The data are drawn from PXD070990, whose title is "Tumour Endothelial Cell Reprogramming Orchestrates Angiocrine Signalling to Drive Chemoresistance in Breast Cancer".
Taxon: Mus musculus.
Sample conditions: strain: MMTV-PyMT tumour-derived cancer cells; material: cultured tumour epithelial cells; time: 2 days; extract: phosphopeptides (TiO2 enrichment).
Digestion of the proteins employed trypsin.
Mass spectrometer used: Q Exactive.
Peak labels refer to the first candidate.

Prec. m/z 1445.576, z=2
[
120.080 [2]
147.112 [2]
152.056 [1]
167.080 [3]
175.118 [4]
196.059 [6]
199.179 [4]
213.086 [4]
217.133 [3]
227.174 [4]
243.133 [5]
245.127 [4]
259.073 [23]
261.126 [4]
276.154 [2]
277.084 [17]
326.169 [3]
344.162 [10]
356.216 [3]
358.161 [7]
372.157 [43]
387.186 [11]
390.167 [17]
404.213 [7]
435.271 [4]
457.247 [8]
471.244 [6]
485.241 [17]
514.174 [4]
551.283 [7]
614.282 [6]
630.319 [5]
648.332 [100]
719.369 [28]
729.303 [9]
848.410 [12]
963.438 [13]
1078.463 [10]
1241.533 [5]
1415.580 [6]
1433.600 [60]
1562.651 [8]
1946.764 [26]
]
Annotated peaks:
| m/z | ion |
|---|---|
| 147.11 | y1 |
| 276.15 | y2 |
| 404.21 | y3 |
| 551.28 | y4 |
| 648.33 | y5 |
| 719.37 | y6 |
| 848.41 | y7 |
| 963.44 | y8 |
| 1078.46 | y9 |
| 1433.60 | y12 |
| 1562.65 | y13 |
| 277.08 | b2 |
| 390.17 | b3 |
| 387.19 | y3-NH3 |
| 630.32 | y5-H2O |
| 1415.58 | y12-H2O |
| 1946.76 | y17-H3PO4 |
| 213.09 | b2-CH4SO |
| 259.07 | b2-H2O |
| 326.17 | b3-CH4SO |
| 372.16 | b3-H2O |
| 485.24 | b4-H2O |
| 614.28 | b5-H2O |
| 729.30 | b6-H2O |
| 199.18 | internal LL-CO |
| 217.13 | internal PF-CO |
| 227.17 | internal LL |
| 243.13 | internal LE |
| 245.13 | internal PF |
| 261.13 | internal M[Oxidation]L |
| 356.22 | internal LLE |
| 358.16 | internal LED |
| 471.24 | internal LLED |
| 120.08 | imm(F) |
Interpretation: EM[Oxidation]LLEDVGS[Phospho]EEEPEEDDEAPFQEK (99%)
Calculated monoisotopic mass: 2889.1311 Da
Share of listed intensity explained: 91%
Bond coverage: 13 of 23
Protein match: Nuclear ubiquitous casein and cyclin-dependent kinase substrate 1 (Nucks1, Q80XU3)
Taxon: Mus musculus
Observed mass: 2889.137 Da